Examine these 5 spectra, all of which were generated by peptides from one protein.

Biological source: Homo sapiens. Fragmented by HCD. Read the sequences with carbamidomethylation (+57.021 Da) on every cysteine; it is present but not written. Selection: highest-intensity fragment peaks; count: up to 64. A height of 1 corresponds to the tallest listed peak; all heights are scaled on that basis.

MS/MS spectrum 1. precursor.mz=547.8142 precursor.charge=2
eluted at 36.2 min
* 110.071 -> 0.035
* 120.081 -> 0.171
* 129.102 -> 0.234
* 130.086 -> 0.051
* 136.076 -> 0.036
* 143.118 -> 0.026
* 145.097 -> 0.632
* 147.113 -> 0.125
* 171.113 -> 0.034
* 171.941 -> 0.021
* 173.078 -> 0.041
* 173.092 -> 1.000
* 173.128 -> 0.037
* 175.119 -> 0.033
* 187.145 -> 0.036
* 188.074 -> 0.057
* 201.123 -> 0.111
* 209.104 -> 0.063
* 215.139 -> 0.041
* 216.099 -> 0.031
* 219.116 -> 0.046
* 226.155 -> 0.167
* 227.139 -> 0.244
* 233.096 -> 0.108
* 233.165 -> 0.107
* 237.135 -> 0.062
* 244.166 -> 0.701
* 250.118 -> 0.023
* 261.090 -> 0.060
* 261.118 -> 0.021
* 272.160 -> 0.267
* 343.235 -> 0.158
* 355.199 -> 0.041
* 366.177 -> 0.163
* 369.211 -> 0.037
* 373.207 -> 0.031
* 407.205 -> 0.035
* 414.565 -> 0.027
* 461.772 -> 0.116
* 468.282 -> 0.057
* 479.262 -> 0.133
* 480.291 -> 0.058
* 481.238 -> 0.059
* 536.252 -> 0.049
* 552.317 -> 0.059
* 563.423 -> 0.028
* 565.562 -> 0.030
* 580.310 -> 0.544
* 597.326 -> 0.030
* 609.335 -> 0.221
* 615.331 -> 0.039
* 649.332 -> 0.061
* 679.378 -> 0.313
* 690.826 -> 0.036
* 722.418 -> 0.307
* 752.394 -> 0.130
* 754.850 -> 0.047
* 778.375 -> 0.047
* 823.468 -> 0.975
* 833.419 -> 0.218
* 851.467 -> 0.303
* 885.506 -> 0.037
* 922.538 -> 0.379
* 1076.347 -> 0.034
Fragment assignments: 147.113 y(1); 244.166 y(2); 343.235 y(3); 480.291 y(4); 609.335 y(5); 722.418 y(6); 823.468 y(7); 922.538 y(8); 461.772 y(8)(2+); 173.092 b(2); 272.160 b(3); 373.207 b(4); 615.331 b(6); 752.394 b(7); 851.467 b(8); 129.102 y(1)-18; 130.086 y(1)-17; 226.155 y(2)-18; 227.139 y(2)-17; 355.199 b(4)-18; 468.282 b(5)-18; 597.326 b(6)-18; 145.097 a(2); 143.118 internal AV-28; 171.113 internal AV; 173.128 internal VT-28; 187.145 internal TL-28; 201.123 internal VT; 215.139 internal TL; 237.135 internal HV; 366.177 internal EHV; 479.262 internal LEHV; 481.238 internal TLEH; 110.071 imm. H
Proposed sequence: TAVTLEHVPK, firm

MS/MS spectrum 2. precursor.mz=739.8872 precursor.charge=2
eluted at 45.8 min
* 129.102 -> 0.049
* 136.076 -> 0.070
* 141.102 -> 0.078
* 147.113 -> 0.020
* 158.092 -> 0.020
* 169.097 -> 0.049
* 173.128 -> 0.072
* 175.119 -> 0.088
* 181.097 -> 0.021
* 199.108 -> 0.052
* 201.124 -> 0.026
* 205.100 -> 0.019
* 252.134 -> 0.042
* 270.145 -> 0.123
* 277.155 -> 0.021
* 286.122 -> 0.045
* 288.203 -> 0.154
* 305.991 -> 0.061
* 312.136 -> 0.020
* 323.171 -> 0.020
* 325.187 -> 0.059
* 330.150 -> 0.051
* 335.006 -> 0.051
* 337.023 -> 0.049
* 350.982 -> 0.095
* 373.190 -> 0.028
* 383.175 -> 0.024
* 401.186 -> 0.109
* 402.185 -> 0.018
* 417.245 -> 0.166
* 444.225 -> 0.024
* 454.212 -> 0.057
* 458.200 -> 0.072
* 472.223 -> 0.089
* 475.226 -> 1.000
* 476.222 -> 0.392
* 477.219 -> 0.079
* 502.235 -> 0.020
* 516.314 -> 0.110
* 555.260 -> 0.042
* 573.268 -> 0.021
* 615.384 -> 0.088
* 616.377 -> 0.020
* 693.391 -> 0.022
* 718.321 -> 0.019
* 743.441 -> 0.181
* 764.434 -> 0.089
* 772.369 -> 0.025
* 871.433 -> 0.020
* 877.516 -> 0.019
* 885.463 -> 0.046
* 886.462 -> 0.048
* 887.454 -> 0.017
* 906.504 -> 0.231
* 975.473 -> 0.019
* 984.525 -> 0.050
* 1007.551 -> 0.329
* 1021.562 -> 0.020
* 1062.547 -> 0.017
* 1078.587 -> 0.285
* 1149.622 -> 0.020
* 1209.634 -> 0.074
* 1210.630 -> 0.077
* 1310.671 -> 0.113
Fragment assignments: 175.119 y(1); 288.203 y(2); 417.245 y(3); 516.314 y(4); 615.384 y(5); 743.441 y(6); 906.504 y(7); 1007.551 y(8); 1078.587 y(9); 1209.634 y(10); 1310.671 y(11); 169.097 b(2); 270.145 b(3); 401.186 b(4); 472.223 b(5); 573.268 b(6); 158.092 y(1)-17; 252.134 b(3)-18; 383.175 b(4)-18; 454.212 b(5)-18; 555.260 b(6)-18; 718.321 b(7)-18; 141.102 a(2); 373.190 a(4); 444.225 a(5); 181.097 internal PT-18; 199.108 internal PT; 312.136 internal PTM-18; 330.150 internal PTM; 502.235 internal PTMAT; 136.076 imm. Y; 1210.630 y(10) M+1
Proposed sequence: APTMATYQVVELR, firm

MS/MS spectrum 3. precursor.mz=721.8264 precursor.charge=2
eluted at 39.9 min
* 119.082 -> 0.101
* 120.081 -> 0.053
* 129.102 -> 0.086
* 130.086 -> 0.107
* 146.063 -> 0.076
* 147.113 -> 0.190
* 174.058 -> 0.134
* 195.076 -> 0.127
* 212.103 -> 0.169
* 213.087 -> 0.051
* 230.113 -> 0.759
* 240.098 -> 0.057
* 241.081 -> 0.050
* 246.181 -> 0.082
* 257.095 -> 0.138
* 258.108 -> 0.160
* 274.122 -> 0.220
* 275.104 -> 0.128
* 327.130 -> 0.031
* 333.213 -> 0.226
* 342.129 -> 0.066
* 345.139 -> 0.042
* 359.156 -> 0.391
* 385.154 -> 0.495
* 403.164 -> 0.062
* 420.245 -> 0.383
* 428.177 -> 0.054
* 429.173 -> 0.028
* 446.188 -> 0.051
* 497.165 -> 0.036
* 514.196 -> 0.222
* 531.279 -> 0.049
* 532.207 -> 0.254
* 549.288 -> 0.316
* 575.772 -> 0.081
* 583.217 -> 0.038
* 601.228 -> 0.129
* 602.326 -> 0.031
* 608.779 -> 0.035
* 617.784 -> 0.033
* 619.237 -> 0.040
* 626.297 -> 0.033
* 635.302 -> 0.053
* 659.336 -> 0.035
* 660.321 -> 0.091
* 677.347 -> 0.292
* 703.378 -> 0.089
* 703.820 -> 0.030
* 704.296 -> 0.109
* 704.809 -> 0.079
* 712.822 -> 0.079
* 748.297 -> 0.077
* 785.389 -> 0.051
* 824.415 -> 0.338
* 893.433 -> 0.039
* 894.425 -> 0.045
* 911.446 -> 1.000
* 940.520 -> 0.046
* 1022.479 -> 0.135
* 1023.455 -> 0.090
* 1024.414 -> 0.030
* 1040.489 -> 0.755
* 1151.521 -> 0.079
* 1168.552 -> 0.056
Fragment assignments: 147.113 y(1); 246.181 y(2); 333.213 y(3); 420.245 y(4); 549.288 y(5); 677.347 y(6); 824.415 y(7); 911.446 y(8); 1040.489 y(9); 1168.552 y(10); 635.302 y(11)(2+); 174.058 b(1); 275.104 b(2); 403.164 b(3); 532.207 b(4); 619.237 b(5); 129.102 y(1)-18; 130.086 y(1)-17; 531.279 y(5)-18; 659.336 y(6)-18; 660.321 y(6)-17; 893.433 y(8)-18; 894.425 y(8)-17; 1022.479 y(9)-18; 1023.455 y(9)-17; 1151.521 y(10)-17; 575.772 y(10)-18(2+); 626.297 y(11)-18(2+); 257.095 b(2)-18; 385.154 b(3)-18; 514.196 b(4)-18; 601.228 b(5)-18; 748.297 b(6)-18; 146.063 a(1); 712.822 precursor-18(2+); 212.103 internal TQ-18; 230.113 internal TQ; 240.098 internal QE-18; 258.108 internal QE; 327.130 internal QES-18; 345.139 internal QES; 359.156 internal TQE; 446.188 internal TQES; 120.081 imm. F
Proposed sequence: (ac)-MTQESFQESSVK, firm

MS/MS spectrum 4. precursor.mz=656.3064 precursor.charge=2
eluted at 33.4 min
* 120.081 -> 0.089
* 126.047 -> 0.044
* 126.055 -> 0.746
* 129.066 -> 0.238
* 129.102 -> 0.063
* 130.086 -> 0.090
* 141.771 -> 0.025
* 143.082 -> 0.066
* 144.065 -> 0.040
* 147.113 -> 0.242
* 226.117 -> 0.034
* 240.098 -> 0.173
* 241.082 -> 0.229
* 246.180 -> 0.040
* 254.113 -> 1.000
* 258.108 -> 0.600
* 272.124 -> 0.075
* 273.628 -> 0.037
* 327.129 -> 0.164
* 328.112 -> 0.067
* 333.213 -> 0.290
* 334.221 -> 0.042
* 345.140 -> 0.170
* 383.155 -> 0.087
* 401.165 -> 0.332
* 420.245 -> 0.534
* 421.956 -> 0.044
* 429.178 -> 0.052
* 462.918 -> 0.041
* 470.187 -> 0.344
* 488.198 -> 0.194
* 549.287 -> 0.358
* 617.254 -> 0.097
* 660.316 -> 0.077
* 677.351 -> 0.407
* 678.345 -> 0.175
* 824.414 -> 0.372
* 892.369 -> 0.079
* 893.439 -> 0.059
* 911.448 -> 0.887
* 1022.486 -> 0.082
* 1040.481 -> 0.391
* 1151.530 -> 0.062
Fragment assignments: 147.113 y(1); 246.180 y(2); 333.213 y(3); 420.245 y(4); 549.287 y(5); 677.351 y(6); 824.414 y(7); 911.448 y(8); 1040.481 y(9); 144.065 b(1); 272.124 b(2); 401.165 b(3); 488.198 b(4); 892.369 b(7); 129.102 y(1)-18; 130.086 y(1)-17; 660.316 y(6)-17; 893.439 y(8)-18; 1022.486 y(9)-18; 1151.530 y(10)-17; 254.113 b(2)-18; 383.155 b(3)-18; 470.187 b(4)-18; 617.254 b(5)-18; 240.098 internal QE-18; 258.108 internal QE; 327.129 internal QES-18; 345.140 internal QES; 120.081 imm. F
Proposed sequence: (ac)-TQESFQESSVK, firm

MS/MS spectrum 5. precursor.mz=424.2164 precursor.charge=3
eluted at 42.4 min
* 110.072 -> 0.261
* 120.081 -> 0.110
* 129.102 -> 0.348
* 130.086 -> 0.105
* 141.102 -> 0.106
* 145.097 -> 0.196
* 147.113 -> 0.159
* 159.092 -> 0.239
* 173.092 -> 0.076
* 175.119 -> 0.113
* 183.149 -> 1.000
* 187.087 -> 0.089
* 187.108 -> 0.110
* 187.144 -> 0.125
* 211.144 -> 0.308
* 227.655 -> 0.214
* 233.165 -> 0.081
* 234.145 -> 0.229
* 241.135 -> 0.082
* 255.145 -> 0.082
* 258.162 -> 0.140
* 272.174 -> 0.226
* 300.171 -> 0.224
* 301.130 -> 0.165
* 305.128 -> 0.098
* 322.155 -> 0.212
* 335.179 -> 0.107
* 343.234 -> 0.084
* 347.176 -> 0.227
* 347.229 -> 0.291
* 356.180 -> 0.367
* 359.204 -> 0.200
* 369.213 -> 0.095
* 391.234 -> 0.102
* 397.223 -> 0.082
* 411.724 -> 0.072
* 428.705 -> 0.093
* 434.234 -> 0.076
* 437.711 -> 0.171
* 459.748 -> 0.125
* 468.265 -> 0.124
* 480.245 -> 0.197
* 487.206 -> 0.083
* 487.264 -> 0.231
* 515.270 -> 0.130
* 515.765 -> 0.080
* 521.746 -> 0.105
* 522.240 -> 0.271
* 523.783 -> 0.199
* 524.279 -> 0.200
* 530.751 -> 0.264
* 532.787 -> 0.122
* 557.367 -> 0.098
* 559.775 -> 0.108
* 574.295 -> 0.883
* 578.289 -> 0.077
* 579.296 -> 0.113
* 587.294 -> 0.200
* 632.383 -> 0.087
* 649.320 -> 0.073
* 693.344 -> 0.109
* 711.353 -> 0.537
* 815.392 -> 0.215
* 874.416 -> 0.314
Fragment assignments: 175.119 y(1); 272.174 y(2); 359.204 y(3); 487.264 y(4); 574.295 y(5); 711.353 y(6); 356.180 y(6)(2+); 874.416 y(7); 437.711 y(7)(2+); 530.751 y(8)(2+); 587.294 y(9)(2+); 211.144 b(2); 397.223 b(3); 255.145 y(2)-17; 693.344 y(6)-18; 347.176 y(6)-18(2+); 428.705 y(7)-18(2+); 521.746 y(8)-18(2+); 522.240 y(8)-17(2+); 578.289 y(9)-18(2+); 183.149 a(2); 300.171 internal LW; 301.130 internal YH; 487.206 internal WYH; 110.072 imm. H; 159.092 imm. W
Proposed sequence: PLWYHSQSPR, firm

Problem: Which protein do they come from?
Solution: SUN domain-containing protein 2 (SUN2, Q9UH99).

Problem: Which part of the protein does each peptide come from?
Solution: MTQESFQESSVK (398-409), TQESFQESSVK (399-409), PLWYHSQSPR (580-589), TAVTLEHVPK (622-631), APTMATYQVVELR (681-693).

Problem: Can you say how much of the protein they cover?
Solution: The protein has 717 residues and they cover 45 of them (6%).